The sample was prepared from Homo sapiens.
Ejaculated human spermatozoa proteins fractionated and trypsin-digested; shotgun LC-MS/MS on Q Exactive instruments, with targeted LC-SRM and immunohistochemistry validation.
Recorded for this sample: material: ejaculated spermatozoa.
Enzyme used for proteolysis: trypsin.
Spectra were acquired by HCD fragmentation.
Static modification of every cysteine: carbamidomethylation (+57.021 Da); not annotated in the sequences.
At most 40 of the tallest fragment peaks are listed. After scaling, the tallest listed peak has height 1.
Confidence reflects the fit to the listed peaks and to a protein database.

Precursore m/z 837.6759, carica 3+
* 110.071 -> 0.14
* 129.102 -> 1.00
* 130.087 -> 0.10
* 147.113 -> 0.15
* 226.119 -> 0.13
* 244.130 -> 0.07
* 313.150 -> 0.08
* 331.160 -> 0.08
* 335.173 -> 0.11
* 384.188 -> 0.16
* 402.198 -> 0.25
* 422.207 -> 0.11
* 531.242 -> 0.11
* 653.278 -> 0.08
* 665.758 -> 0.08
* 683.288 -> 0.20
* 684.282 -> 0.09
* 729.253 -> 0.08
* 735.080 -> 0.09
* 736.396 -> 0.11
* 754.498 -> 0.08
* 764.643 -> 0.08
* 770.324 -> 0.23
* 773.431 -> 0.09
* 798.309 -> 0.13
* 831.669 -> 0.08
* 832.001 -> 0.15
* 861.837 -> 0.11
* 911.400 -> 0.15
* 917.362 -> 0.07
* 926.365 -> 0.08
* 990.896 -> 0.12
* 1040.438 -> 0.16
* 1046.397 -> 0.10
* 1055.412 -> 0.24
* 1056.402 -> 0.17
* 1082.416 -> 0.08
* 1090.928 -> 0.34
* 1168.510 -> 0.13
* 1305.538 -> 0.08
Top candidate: SDKAEEQ[+0.9840]CQEHQELDCTSGMK (confidence 75%); else SDKAEEQCQ[+0.9840]EHQELDCTSGMK (confidence 25%)
Positional isomers that this scan does not fully resolve.
Precursor neutral mass: 2510.006 Da
Fragment assignments, assuming the first: 110.071 [imm(H)]; 129.102 [y1-H2O]; 130.087 [y1-NH3]; 147.113 [y1]; 244.130 [int(DK)]; 313.150 [b3-H2O]; 331.160 [b3]; 335.173 [y3]; 384.188 [b4-H2O]; 402.198 [b4]; 422.207 [y4]; 531.242 [b5]; 653.278 [y11^2]; 683.288 [y6]; 770.324 [y19^3]; 798.309 [y7]; 831.669 [precursor-H2O^3]; 832.001 [precursor-NH3^3]; 861.837 [y14^2]; 911.400 [y8]; 917.362 [y15-H2O^2]; 926.365 [y15^2]; 990.896 [y16^2]; 1040.438 [y9]; 1046.397 [y17-H2O^2]; 1055.412 [y17^2]; 1082.416 [y18-NH3^2]; 1090.928 [y18^2]; 1168.510 [y10]; 1305.538 [y11]